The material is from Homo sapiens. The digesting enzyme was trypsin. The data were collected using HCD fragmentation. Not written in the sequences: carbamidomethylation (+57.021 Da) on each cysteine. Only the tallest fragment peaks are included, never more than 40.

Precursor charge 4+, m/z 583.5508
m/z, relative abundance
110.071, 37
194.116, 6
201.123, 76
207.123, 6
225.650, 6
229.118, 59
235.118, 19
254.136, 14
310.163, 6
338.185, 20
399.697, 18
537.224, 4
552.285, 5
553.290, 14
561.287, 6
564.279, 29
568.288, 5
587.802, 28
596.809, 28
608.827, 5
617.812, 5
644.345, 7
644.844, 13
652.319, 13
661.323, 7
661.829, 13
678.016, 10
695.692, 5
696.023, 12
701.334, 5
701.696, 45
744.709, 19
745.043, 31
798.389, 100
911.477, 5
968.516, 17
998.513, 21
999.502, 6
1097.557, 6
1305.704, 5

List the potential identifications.
VEAGEQVREVVHSIPHPEYR
Chance of being right: 0.99
Could also be: none

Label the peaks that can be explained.
y6: 798.389
a2: 201.123
b2: 229.118
y18^3: 701.696
immonium H: 110.071
y19^3 iso1: 745.043
y4: 564.279
y8: 998.513
y2: 338.185
y19^3: 744.709
int PH: 235.118
y6^2: 399.697
y17^3: 678.016
b10: 1097.557
int PH-CO: 207.123
y10^2: 617.812
y9^2: 568.288
y5: 701.334
y7: 911.477

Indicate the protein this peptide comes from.
Kallikrein-13 (KLK13, Q9UKR3), residues 94 to 113.

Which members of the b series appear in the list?
b2 and b10.

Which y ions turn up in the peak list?
y2, y4, y5, y6, y7, y8, y9, y10, y17, y18 and y19.